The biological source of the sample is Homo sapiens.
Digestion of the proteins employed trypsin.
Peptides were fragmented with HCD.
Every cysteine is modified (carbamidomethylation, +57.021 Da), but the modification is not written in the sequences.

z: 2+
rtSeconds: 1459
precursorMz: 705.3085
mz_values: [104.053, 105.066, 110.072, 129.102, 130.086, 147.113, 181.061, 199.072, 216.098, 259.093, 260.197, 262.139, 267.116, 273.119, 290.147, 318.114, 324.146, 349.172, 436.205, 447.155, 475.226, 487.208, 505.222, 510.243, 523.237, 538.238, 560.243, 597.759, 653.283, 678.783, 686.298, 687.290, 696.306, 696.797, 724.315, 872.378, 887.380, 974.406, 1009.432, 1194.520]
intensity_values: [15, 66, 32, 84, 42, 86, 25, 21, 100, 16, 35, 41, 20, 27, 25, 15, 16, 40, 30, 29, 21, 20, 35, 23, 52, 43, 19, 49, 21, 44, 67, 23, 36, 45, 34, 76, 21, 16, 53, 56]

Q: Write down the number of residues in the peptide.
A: 12 residues.

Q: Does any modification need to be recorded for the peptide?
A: No, there is none to report.

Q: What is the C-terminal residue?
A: That is lysine (K).

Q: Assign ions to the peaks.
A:
ion	m/z
H immonium	110.072
y1-H2O	129.102
y1-NH3	130.086
y1	147.113
b2-NH3	199.072
b2	216.098
y2	262.139
b3	273.119
internal-HW	324.146
y3	349.172
y4	436.205
internal-HWY	487.208
y8^2+	505.222
a5	510.243
y5	523.237
b5	538.238
y9-H2O^2+	560.243
y10^2+	597.759
y11-NH3^2+	653.283
y6	686.298
prec-H2O^2+	696.306
prec-NH3^2+	696.797
b6	724.315
y7	872.378
b7	887.380
b8	974.406
y8	1009.432
y10	1194.520

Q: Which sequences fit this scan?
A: SQGQHWYSSSDK - 99%